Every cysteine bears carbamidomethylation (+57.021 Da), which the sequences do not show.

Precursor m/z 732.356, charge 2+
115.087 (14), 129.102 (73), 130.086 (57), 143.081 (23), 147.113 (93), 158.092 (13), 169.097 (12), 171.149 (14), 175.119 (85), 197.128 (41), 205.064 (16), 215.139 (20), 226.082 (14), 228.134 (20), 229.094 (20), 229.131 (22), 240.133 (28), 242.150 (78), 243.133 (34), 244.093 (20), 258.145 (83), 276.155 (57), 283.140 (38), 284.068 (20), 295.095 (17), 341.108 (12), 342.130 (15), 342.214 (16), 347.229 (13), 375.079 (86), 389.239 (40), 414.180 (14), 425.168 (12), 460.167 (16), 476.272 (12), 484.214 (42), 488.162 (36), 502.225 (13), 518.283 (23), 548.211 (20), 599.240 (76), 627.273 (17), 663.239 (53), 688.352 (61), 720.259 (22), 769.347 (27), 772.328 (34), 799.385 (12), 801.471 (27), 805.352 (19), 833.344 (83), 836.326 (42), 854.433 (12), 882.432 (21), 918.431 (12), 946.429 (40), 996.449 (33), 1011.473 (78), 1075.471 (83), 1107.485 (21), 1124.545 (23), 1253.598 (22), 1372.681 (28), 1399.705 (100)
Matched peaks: 147.113 [y1 +K], 276.155 [y2 +E], 389.239 [y3 +I], 518.283 [y4 +E], 801.471 [y7 +GII], 548.211 [b4], 663.239 [b5 +N[+0.9840]], 720.259 [b6 +G], 833.344 [b7 +I], 946.429 [b8 +I], 1075.471 [b9 +E], 129.102 [y1-H2O], 130.086 [y1-NH3], 258.145 [y2-H2O], 484.214 [b4-CH4SO], 599.240 [b5-CH4SO], 769.347 [b7-CH4SO], 882.432 [b8-CH4SO], 1011.473 [b9-CH4SO], 1253.598 [b11-CH4SO], 805.352 [a7], 918.431 [a8]
Likeliest peptide: M[+15.9949]REDN[+0.9840]GIIEIEK, probability 0.99
Mods: oxidation on M1 and deamidation on N5; Elemental formula: C60H102N16O24S; Share of listed intensity explained: 47%; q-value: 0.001; Observed mass: 1462.697 Da; Stretches of unproven order: M1-D4

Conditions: Organisms in this study: Spodoptera frugiperda and Trichoplusia ni. The sample: strain: Sf21; material: cells; extract: tryptic peptides, high pH reversed-phase prefractionated; method: MaxQuant Andromeda peak list, HCD FTMS. The protease here was trypsin. The software merged each recognised isotope cluster into one peak at charge 1.